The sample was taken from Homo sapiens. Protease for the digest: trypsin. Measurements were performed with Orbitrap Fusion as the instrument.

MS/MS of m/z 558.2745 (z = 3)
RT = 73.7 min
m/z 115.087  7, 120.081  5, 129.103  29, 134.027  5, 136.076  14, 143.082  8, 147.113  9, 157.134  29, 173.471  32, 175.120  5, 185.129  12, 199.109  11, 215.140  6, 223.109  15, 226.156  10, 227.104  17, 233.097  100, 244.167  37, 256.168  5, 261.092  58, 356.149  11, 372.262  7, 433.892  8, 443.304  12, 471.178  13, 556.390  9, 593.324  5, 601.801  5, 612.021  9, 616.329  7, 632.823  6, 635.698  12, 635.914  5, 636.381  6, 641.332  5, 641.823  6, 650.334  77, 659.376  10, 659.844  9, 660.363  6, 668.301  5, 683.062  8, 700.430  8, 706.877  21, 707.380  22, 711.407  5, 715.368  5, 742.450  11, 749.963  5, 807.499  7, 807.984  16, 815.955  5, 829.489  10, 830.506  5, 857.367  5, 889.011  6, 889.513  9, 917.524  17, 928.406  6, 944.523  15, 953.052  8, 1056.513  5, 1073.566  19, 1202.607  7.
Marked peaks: 147.113: y1 +K | 244.167: y2 +P | 372.262: y3 +K | 443.304: y4 +A | 556.390: y5 +L | 742.450: y7 +GE | 829.489: y8 +S | 944.523: y9 +D | 1073.566: y10 +E | 1202.607: y11 +E | 601.801: y11 2+ | 650.334: y12 2+ +P | 433.892: y12 3+ | 706.877: y13 2+ +L | 261.092: b2 +C[Carboxymethyl]V | 129.103: y1-H2O | 226.156: y2-H2O | 1056.513: y10-NH3 | 641.332: y12-H2O 2+ | 641.823: y12-NH3 2+ | 134.027: a1 | 233.097: a2 | 157.134: int(LA-CO) | 185.129: int(LA) | 199.109: int(PE-CO) | 227.104: int(PE) | 356.149: int(PEE) | 471.178: int(PEED) | 707.380: y13 2+ isotope
Peptide candidates:
1. C[Carboxymethyl]VLPEEDSGELAKPK | 99%
Molecular formula: C71H117N17O27S
Precursor error: -0.5 ppm
Backbone bonds with an ion: 12 of 14
Taxon: Homo sapiens
Observed mass: 1671.802 Da
Order not shown by the fragments: C1-V2, G9-E10